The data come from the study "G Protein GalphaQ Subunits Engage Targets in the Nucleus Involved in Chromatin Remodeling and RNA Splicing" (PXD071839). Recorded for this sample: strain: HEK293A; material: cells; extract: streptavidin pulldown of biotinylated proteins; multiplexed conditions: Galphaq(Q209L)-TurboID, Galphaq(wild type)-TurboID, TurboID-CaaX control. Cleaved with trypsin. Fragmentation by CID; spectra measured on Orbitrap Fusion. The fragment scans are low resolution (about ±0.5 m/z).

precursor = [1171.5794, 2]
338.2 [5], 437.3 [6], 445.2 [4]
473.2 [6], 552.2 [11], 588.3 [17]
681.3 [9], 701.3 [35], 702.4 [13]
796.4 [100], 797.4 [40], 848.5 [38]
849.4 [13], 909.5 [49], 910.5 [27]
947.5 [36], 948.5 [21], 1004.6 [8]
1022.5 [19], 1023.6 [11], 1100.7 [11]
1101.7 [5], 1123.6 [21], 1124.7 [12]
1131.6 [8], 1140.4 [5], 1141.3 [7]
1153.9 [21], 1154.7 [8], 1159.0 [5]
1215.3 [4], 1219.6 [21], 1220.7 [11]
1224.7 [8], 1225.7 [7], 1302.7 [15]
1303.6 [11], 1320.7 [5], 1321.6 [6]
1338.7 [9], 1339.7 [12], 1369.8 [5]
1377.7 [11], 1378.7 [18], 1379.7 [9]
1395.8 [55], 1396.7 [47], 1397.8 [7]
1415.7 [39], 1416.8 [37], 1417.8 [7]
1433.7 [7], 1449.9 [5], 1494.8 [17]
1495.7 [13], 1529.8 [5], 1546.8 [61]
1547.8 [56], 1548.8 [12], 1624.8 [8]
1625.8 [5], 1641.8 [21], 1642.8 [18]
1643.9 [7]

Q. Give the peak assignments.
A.
338.2 y2+ +YR
437.3 y3+ +V
552.2 y4+ +D
681.3 y5+ +E
796.4 y6+ +D
909.5 y7+ +I
1022.5 y8+ +L
1123.6 y9+ +T
1224.7 y10+ +T
1338.7 y11+ +N
1395.8 y12+ +G
1494.8 y13+ +V
1641.8 y14+ +F
473.2 b4+
588.3 b5+ +D
701.3 b6+ +I
848.5 b7+ +F
947.5 b8+ +V
1004.6 b9+ +G
1219.6 b11+ +NT
1433.7 b13+ +TL
1546.8 b14+ +I
1321.6 y11-NH3+
1377.7 y12-H2O+
1378.7 y12-NH3+
1624.8 y14-NH3+
1302.7 b12-H2O+
1415.7 b13-H2O+
1529.8 b14-NH3+
445.2 a4+
702.4 b6+ iso1
797.4 y6+ iso1
849.4 b7+ iso1
910.5 y7+ iso1
948.5 b8+ iso1
1023.6 y8+ iso1
1124.7 y9+ iso1
1220.7 b11+ iso1
1225.7 y10+ iso1
1379.7 y12-NH3+ iso1
1396.7 y12+ iso1
1416.8 b13-H2O+ iso1
1495.7 y13+ iso1
1547.8 b14+ iso1
1625.8 y14-NH3+ iso1
1642.8 y14+ iso1

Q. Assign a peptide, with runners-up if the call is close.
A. [Acetyl]-TSELDIFVGNTTLIDEDVYR
Estimated confidence: 99%

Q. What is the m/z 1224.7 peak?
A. The ion y10+ gives the peak at m/z 1224.7; it corresponds to the last 10 residues (TTLIDEDVYR), charge 1+.